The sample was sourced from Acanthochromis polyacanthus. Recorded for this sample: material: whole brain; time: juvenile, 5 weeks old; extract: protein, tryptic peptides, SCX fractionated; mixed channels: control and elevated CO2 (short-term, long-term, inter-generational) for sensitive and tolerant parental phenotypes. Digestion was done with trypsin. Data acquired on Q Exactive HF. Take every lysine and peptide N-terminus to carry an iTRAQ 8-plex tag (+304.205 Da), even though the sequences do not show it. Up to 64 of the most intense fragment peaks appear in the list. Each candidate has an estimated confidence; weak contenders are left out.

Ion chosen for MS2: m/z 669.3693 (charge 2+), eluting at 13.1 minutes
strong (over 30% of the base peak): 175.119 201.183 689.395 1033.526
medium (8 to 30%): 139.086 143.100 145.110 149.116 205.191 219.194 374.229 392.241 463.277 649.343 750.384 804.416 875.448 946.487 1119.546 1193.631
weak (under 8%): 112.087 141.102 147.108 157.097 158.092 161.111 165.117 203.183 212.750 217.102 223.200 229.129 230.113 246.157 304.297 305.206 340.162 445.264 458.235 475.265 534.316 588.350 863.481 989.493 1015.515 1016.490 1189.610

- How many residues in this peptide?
  The peptide is 10 residues long.

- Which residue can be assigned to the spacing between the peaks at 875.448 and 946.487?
  The peaks are 71.039 apart, matching alanine (A) with residue mass 71.037.

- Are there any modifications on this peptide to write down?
  No, nothing to report.

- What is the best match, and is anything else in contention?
  SAADTITQAR
Probability: 0.99

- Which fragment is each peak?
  {"175.119": "y1", "246.157": "y2", "475.265": "y4", "588.350": "y5", "689.395": "y6", "804.416": "y7", "875.448": "y8", "946.487": "y9", "392.241": "b1", "463.277": "b2", "534.316": "b3", "649.343": "b4", "750.384": "b5", "863.481": "b6", "158.092": "y1-17", "229.129": "y2-17", "458.235": "y4-17", "445.264": "b2-18", "230.113": "int(TQ)", "112.087": "R-17 immonium"}

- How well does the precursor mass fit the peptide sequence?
  The calculated value is m/z 669.3699, and the resulting error is -1.0 ppm.

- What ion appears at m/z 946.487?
  m/z 946.487 is due to y9, that is, the last 9 residues (AADTITQAR), charge 1+.